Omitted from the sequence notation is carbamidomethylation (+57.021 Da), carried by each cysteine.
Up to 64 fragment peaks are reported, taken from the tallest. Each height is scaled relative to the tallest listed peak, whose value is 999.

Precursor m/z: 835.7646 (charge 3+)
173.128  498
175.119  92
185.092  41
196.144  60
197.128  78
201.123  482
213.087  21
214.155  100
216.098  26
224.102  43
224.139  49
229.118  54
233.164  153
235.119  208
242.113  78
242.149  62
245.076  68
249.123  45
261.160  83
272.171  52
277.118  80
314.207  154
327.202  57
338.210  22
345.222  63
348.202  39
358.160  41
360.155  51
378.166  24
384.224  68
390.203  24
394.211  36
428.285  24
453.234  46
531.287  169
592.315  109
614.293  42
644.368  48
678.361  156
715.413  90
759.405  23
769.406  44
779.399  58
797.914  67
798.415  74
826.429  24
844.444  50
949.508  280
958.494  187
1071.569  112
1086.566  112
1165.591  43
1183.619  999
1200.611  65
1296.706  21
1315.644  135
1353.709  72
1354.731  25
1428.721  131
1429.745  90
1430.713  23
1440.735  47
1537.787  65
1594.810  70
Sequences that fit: {"TVLFETGYGPSGLPHIGTFGEVAR": 0.99}
Elemental formula: C115H173N29O34
Theoretical neutral mass: 2504.2700 Da
Precursor error: +0.8 ppm
Share of listed intensity explained: 75%
Bonds covered: 16 of 23
Measured neutral mass: 2504.272 Da
Order not fixed by the main ion series: T1-V2, F4-E5, T6-Y8, I16-G17, G20-E21, V22-A23
Interpreted peaks: 173.128 [a2], 175.119 [y1], 185.092 [internal PS], 201.123 [b2], 224.102 [internal GPS-H2O], 229.118 [internal EV], 233.164 [internal LF-CO], 235.119 [internal PH], 242.113 [internal GPS], 249.123 [internal TF], 261.160 [internal LF], 277.118 [internal FE], 314.207 [b3], 345.222 [y3], 348.202 [internal LPH], 360.155 [internal FET-H2O], 378.166 [internal FET], 390.203 [y7^2], 531.287 [y5], 592.315 [y11^2], 678.361 [y6], 769.406 [y15^2], 779.399 [y7], 797.914 [y16^2], 798.415 [y16^2 13C], 826.429 [b16-H2O^2], 949.508 [y9], 958.494 [y19^2], 1086.566 [y10], 1165.591 [y11-H2O], 1183.619 [y11], 1296.706 [y12], 1353.709 [y13], 1440.735 [y14], 1537.787 [y15], 1594.810 [y16]

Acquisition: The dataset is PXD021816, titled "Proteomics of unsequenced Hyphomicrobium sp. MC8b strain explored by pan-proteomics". The origin of the sample is Hyphomicrobium sp. MC8b. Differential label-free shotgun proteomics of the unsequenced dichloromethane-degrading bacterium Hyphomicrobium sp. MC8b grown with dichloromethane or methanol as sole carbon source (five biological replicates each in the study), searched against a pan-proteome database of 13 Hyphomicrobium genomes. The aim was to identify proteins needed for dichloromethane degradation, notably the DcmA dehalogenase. Conditions of this sample: strain: MC8b; material: cells; medium: mineral minimal medium; time: exponential phase; genome: PRJEB40967. Proteolytic enzyme: trypsin. Which instrument? Q Exactive HF.